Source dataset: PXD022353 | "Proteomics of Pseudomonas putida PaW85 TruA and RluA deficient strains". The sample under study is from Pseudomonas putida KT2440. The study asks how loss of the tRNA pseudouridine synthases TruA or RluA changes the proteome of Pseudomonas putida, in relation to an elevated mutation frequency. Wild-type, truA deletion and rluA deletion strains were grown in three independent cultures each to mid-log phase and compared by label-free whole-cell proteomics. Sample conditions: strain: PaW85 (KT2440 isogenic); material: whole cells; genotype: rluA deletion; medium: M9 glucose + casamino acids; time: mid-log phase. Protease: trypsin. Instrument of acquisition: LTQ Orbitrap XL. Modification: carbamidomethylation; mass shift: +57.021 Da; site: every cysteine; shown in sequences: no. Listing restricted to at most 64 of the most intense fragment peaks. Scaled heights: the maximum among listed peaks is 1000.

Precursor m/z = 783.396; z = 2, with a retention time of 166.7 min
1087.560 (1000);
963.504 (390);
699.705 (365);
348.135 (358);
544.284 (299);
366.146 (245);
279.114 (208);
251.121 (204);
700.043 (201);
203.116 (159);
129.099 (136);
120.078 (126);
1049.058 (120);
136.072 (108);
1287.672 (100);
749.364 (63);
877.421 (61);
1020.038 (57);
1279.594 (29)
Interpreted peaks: 749.364 y6, 877.421 y7, 1087.560 y9, 544.284 y9++, 1287.672 y11, 279.114 b2, 366.146 b3, 348.135 b3-H2O, 251.121 a2, 120.078 immonium F
Matches: {"FMSLPLQQQNFGR": "90%"}
Mods: none
Molecular formula: C70H108N20O19S
Calculated monoisotopic mass: 1564.7820 Da
Matched intensity: 63%
From protein: Acyl-homoserine lactone acylase QuiP (quiP, Q88NU6)
Protein positions: 788-800
Taxon: Pseudomonas putida
Observed mass: 1564.777 Da
Residues the ladder does not order: F1-M2, P5-L6, Q8-R13